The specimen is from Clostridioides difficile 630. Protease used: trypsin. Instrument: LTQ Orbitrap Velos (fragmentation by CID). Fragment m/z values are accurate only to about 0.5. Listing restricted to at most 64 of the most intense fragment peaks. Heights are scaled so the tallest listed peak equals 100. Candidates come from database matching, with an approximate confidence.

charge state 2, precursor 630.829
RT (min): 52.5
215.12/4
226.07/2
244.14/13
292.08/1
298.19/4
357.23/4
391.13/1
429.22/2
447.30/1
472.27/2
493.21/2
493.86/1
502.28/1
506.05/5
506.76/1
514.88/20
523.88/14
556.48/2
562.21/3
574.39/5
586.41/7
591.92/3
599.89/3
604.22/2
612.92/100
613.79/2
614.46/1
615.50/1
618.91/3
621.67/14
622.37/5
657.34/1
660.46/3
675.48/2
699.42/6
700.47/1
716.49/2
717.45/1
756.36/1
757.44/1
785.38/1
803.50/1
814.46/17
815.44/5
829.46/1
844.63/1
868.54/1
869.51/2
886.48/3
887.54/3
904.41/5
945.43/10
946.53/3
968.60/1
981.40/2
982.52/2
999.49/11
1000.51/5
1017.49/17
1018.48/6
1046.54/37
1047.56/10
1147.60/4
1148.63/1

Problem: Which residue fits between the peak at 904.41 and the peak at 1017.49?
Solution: The difference is 113.08, which corresponds to leucine or isoleucine (L/I), residue mass 113.08.

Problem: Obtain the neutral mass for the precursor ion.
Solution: Take the m/z, subtract 1.00728, multiply what remains by 2, and you get 1259.643 Da.

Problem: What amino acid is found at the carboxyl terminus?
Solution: K, that is, lysine.

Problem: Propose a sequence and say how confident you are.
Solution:
1. ITTMDLNDIPK (99%)

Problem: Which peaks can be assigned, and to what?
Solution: 215.12 is b2, 244.14 is y2, 298.19 is b3-H2O, 357.23 is y3, 472.27 is y4, 514.88 is y9-H2O++, 523.88 is y9++, 562.21 is b5, 574.39 is y10++, 586.41 is y5, 621.67 is prec-H2O++, 699.42 is y6, 700.47 is y6 isotope, 814.46 is y7, 815.44 is y7 isotope, 886.48 is b8-H2O, 904.41 is b8, 945.43 is y8, 946.53 is y8 isotope, 999.49 is b9-H2O, 1017.49 is b9, 1018.48 is b9 isotope, 1046.54 is y9, 1047.56 is y9 isotope, 1147.60 is y10, 1148.63 is y10 isotope

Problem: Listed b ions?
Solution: b2, b5, b8 and b9.

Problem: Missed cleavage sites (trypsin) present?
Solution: It has none.

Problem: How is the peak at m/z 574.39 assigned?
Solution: The peak at m/z 574.39 is assigned to y10++, which represents the last 10 residues (TTMDLNDIPK), charge 2+.

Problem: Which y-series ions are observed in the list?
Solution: y2, y3, y4, y5, y6, y7, y8, y9 and y10.